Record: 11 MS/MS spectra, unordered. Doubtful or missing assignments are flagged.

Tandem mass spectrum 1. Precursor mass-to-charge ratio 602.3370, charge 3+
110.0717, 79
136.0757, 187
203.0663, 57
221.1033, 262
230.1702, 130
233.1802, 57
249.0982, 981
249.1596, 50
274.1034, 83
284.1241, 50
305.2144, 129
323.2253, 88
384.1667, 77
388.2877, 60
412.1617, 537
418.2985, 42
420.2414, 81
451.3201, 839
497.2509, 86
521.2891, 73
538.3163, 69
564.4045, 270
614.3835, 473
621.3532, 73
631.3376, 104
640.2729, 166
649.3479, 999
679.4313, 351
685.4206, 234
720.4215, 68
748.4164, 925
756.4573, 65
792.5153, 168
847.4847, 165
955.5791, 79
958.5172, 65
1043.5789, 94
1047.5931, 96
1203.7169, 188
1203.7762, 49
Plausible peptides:
  (+304.21)-N(+0.98)TQVVSDAAYK(+304.21), 0.99
Mods: a TMTpro tag on the N-terminus, deamidation on N1 and a TMTpro tag on K11
Chemical formula: C67[13C]14H131N15[15N]4O26
From protein: Nebulette isoform X1 (NEBL, A0A9F2NVJ8)
Neutral mass: 1803.989 Da
What each peak is:
649.3479,b3
748.4164,b4
451.3201,y1
614.3835,y2
685.4206,y3
136.0757,Y immonium
847.4847,b5
305.2144,intact tag
631.3376,b3-H2O
274.1034,int. SDA
420.2414,b1
521.2891,b2
621.3532,a3
720.4215,a4
958.5172,y6
756.4573,y4
203.0663,int. SD

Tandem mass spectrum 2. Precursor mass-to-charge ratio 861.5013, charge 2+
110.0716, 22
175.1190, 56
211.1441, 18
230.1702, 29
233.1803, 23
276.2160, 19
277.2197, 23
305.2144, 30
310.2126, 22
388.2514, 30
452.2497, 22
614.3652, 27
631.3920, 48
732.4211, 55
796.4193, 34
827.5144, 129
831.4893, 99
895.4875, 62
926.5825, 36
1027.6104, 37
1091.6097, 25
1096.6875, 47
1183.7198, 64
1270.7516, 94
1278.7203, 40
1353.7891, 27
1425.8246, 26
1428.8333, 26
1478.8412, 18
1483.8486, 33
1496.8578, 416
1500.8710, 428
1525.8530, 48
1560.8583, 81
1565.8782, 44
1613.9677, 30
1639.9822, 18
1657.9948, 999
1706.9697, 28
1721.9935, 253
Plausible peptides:
  (+304.21)-M(+15.99)SSGLVPVPIVFR, 0.99
Mods: a TMTpro tag on the N-terminus and oxidation on M1
Chemical formula: C73[13C]7H133N17[15N]2O20S
From protein: Pyruvate dehydrogenase E1 component subunit beta (PDHB, A0A9F2MZQ7)
Neutral mass: 1720.988 Da
What each peak is:
1721.9935,prec
827.5144,y7
831.4893,b6-CH4SO
1270.7516,y12
1183.7198,y11
895.4875,b6
175.1190,y1
732.4211,b5-CH4SO
631.3920,y5
1096.6875,y10
1027.6104,b8-CH4SO
926.5825,y8
796.4193,b5
305.2144,intact tag
614.3652,y5-NH3
1091.6097,b8
452.2497,b1

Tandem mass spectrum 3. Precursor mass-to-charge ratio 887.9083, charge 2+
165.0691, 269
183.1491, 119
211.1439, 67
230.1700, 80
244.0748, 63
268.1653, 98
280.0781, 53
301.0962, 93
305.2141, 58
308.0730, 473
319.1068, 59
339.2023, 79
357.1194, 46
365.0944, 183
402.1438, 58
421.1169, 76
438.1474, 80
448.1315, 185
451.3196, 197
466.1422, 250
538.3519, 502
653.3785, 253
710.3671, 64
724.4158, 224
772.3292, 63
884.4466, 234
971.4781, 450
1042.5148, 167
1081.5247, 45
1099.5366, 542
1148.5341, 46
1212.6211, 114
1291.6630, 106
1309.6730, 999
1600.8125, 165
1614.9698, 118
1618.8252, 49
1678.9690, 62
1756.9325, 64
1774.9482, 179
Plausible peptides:
  M(+15.99)C(+57.02)GTPLGASC(+57.02)ADSK(+304.21), 0.99
Mods: oxidation on M1, carbamidomethylation on C2, carbamidomethylation on C10 and a TMTpro tag on K14
Chemical formula: C64[13C]7H120N18[15N]2O26S3
From protein: Laminin subunit beta-1 isoform X1 (LAMB1, A0A9F2N2G9)
Neutral mass: 1773.802 Da
What each peak is:
1309.6730,y10
1099.5366,y8
538.3519,y2
308.0730,b2
971.4781,y6
653.3785,y3
466.1422,b4
884.4466,y5
724.4158,y4
451.3196,y1
448.1315,b4-H2O
365.0944,b3
1042.5148,y7
183.1491,int. PL-CO
1212.6211,y9
1291.6630,y10-H2O
268.1653,int. PLG
301.0962,b3-CH4SO
438.1474,a4
339.2023,int. PLGA
211.1439,int. PL
244.0748,b2-CH4SO
319.1068,int. C(+57.02)GT
305.2141,intact tag
402.1438,b4-CH4SO
280.0781,a2
1081.5247,y8-H2O

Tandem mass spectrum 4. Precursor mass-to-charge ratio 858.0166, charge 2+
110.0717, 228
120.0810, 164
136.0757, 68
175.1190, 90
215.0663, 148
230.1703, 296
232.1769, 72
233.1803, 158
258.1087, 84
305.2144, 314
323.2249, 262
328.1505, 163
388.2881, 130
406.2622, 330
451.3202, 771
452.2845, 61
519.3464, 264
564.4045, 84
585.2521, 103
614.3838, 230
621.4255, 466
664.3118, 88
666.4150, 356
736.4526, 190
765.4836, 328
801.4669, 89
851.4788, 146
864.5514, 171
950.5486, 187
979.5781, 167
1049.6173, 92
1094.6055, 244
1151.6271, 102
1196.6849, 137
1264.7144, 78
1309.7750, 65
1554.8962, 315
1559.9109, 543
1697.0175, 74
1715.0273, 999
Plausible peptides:
  (+304.21)-TIFVVDN(+0.98)GLK(+304.21), 0.99
Mods: a TMTpro tag on the N-terminus, deamidation on N7 and a TMTpro tag on K10
Chemical formula: C67[13C]14H133N13[15N]4O22
From protein: Protein unc-45 homolog B (UNC45B, A0A9F2WF69)
Neutral mass: 1714.019 Da
What each peak is:
1715.0273,prec
451.3202,y1
621.4255,y3
666.4150,b3
406.2622,b1
765.4836,b4
305.2144,intact tag
519.3464,b2
1094.6055,b7
736.4526,y4
950.5486,y6
864.5514,b5
979.5781,b6
120.0810,F immonium
851.4788,y5
1196.6849,y8
1151.6271,b8
1049.6173,y7
564.4045,y2
1264.7144,b9
1309.7750,y9

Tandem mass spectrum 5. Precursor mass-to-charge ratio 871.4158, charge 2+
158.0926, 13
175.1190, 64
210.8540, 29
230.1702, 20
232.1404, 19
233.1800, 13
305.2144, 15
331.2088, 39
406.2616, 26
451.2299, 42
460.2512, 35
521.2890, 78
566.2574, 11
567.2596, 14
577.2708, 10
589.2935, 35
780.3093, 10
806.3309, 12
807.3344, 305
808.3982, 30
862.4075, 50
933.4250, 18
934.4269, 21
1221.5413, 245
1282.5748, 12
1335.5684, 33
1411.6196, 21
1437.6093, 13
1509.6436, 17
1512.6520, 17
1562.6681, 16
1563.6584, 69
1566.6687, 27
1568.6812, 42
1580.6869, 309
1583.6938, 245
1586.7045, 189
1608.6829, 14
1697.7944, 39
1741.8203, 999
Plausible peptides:
  (+304.21)-TDGTETNEEEVGR via the M+1 peak, 0.90
Mods: a TMTpro tag on the N-terminus
Chemical formula: C63[13C]7H114N18[15N]2O31
From protein: Collagen alpha-1(XIV) chain (COL14A1, A0A9F2R2P9)
Neutral mass: 1740.817 Da (M+1 peak)
What each peak is:
521.2890,b2
175.1190,y1
862.4075,prec-NH3 2+
331.2088,y3
460.2512,y4
589.2935,y5
1335.5684,y12
808.3982,b5
406.2616,b1
934.4269,y8 13C
232.1404,y2
933.4250,y8
305.2144,intact tag
158.0926,y1-NH3

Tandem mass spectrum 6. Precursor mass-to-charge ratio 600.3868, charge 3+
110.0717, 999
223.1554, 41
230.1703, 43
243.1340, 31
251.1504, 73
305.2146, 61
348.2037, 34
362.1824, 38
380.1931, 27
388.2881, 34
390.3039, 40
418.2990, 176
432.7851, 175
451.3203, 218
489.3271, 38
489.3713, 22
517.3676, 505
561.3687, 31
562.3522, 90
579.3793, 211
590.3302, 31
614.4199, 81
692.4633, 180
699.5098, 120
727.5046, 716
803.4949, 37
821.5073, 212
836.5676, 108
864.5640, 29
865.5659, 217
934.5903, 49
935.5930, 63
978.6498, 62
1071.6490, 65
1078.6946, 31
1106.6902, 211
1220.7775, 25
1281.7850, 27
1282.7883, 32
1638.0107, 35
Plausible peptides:
  (+304.21)-LVPLHLEIQK(+304.21) via the M+1 peak, 0.99
Mods: a TMTpro tag on the N-terminus and a TMTpro tag on K10
Chemical formula: C72[13C]14H146N16[15N]4O20
From protein: Cell cycle and apoptosis regulator protein 2 (CCAR2, A0A9F2QWP5)
Neutral mass: 1798.139 Da (M+1 peak)
What each peak is:
110.0717,H immonium
727.5046,b4
517.3676,b2
451.3203,y1
865.5659,b5 13C
821.5073,y4
1106.6902,b7
579.3793,y2
692.4633,y3
418.2990,b1
432.7851,b5 2+
699.5098,a4
836.5676,a5
562.3522,y2-NH3
614.4199,b3
251.1504,int. LH
1071.6490,y6
935.5930,y5 13C
305.2146,intact tag
934.5903,y5
223.1554,int. LH-CO
390.3039,a1
362.1824,int. HLE-H2O
489.3271,b6 2+
803.4949,y4-H2O
348.2037,int. PLH
1282.7883,y8 13C
1078.6946,a7
561.3687,y2-H2O
590.3302,int. PLHLE
243.1340,int. LE
864.5640,b5
380.1931,int. HLE
1281.7850,y8
489.3713,a2

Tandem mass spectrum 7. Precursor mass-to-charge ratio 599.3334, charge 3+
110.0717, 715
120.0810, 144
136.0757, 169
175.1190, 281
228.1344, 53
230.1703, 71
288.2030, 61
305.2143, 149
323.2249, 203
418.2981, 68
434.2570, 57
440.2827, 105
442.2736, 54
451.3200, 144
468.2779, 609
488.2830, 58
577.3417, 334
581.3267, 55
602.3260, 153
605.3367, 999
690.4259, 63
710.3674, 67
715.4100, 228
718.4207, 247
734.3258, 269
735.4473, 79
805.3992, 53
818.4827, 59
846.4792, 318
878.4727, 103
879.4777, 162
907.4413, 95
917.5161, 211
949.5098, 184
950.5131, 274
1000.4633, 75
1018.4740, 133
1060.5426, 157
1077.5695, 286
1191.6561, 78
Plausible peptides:
  (+304.21)-YHLQAYLNLAER via the M+1 peak, 0.99
Mods: a TMTpro tag on the N-terminus
Chemical formula: C76[13C]7H128N20[15N]2O22
From protein: Transmembrane protein 161A (TMEM161A, A0A9F2QYP7)
Neutral mass: 1794.978 Da (M+1 peak)
What each peak is:
605.3367,b2
110.0717,H immonium
468.2779,b1
577.3417,a2
846.4792,b4
1077.5695,y9
175.1190,y1
950.5131,y8 13C
718.4207,b3
715.4100,y6
917.5161,b5
949.5098,y8
136.0757,Y immonium
879.4777,y7 13C
1060.5426,y9-NH3
602.3260,y5
305.2143,intact tag
440.2827,a1
878.4727,y7
690.4259,a3
818.4827,a4
488.2830,y4
228.1344,int. LN

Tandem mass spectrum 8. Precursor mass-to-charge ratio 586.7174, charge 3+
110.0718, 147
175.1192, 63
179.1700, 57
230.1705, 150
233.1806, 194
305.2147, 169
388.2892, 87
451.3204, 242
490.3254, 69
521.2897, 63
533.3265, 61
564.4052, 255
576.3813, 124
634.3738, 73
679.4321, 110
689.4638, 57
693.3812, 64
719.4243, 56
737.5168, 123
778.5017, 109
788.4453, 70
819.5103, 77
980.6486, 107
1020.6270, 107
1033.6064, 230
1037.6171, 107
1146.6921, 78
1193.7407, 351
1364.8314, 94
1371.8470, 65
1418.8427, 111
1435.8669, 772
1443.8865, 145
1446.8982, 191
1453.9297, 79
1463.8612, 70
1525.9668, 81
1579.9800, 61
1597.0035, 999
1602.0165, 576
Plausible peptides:
  (+304.21)-K(+304.21)LEVDLK(+304.21) via the M+1 peak, 0.99
Mods: a TMTpro tag on the N-terminus, a TMTpro tag on K1 and a TMTpro tag on K7
Chemical formula: C62[13C]21H144N12[15N]6O21
From protein: Myosin-11 isoform X1 (MYH11, A0A9F5IT46)
Neutral mass: 1757.130 Da (M+1 peak)
What each peak is:
1193.7407,b5
564.4052,y2
451.3204,y1
305.2147,intact tag
737.5168,b1
679.4321,y3
778.5017,y4
1020.6270,y6
490.3254,b3 2+

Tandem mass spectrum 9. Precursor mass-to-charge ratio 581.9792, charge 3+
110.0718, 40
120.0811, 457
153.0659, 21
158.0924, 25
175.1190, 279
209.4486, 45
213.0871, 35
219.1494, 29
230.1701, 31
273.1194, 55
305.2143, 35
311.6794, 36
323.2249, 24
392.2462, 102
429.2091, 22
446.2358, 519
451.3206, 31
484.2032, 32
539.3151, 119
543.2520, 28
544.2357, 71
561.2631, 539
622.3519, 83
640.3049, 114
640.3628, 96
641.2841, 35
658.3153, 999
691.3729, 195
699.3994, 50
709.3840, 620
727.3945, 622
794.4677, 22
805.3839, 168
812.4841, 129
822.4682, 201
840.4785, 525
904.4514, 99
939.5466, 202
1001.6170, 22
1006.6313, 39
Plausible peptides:
  (+304.21)-SFTSLVFPN(+0.98)GVDR, 0.99
Mods: a TMTpro tag on the N-terminus and deamidation on N9
Chemical formula: C73[13C]7H123N17[15N]2O24
From protein: Titin (TTN, A0A9F5I8Y1)
Neutral mass: 1742.916 Da
What each peak is:
658.3153,y6
727.3945,b4
709.3840,b4-H2O
561.2631,y5
840.4785,b5
446.2358,y4
120.0811,F immonium
175.1190,y1
939.5466,b6
822.4682,b5-H2O
805.3839,y7
812.4841,a5
539.3151,b2
640.3049,y6-H2O
392.2462,b1
904.4514,y8
640.3628,b3
622.3519,b3-H2O
544.2357,y5-NH3
273.1194,y2-NH3
699.3994,a4
305.2143,intact tag
641.2841,y6-NH3
213.0871,int. PN(+0.98)
484.2032,int. PN(+0.98)GVD
543.2520,y5-H2O
158.0924,y1-NH3
429.2091,y4-NH3

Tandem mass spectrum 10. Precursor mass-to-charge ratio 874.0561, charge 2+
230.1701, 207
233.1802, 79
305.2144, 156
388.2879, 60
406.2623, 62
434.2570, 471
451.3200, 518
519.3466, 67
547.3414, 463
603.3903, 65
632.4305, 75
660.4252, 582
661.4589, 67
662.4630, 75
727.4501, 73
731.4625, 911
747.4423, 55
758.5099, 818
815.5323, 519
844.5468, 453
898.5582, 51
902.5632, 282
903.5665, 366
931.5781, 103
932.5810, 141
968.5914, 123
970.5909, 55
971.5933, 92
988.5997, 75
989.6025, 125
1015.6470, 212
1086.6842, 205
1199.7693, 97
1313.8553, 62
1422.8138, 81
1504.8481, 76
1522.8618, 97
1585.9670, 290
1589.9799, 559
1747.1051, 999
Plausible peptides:
  (+304.21)-ELLAISGPPLK(+304.21) via the M+1 peak, 0.99
Mods: a TMTpro tag on the N-terminus and a TMTpro tag on K11
Chemical formula: C69[13C]14H142N14[15N]4O21
From protein: Cytosol aminopeptidase (LOC103050601, A0A9F2RC80)
Neutral mass: 1746.098 Da (M+1 peak)
What each peak is:
731.4625,b4
758.5099,y4
660.4252,b3
815.5323,y5
451.3200,y1
434.2570,b1
547.3414,b2
844.5468,b5
903.5665,y6 13C
902.5632,y6
1015.6470,y7
1086.6842,y8
305.2144,intact tag
932.5810,b6 13C
989.6025,b7 13C
931.5781,b6
1199.7693,y9
971.5933,b7-H2O 13C
988.5997,b7
662.4630,y3 13C
632.4305,a3
661.4589,y3
519.3466,a2
406.2623,a1
970.5909,b7-H2O

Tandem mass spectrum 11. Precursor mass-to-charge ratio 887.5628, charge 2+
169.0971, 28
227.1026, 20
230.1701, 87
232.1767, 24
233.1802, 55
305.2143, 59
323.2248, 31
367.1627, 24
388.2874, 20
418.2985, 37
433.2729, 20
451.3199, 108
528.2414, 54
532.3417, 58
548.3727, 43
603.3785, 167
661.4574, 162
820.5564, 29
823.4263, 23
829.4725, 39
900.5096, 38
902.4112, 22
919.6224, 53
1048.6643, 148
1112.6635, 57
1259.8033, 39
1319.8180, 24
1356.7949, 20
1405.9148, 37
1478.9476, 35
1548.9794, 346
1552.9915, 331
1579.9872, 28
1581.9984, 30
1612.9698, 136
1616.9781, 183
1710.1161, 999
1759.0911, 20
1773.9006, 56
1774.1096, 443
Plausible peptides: none found
Neutral mass: 1773.111 Da

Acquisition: Origin (species): Python bivittatus. Protein cleavage by trypsin. Instrument used: Q Exactive HF-X. Multiply charged fragments may be listed at their singly charged m/z, since the data were charge-deconvoluted.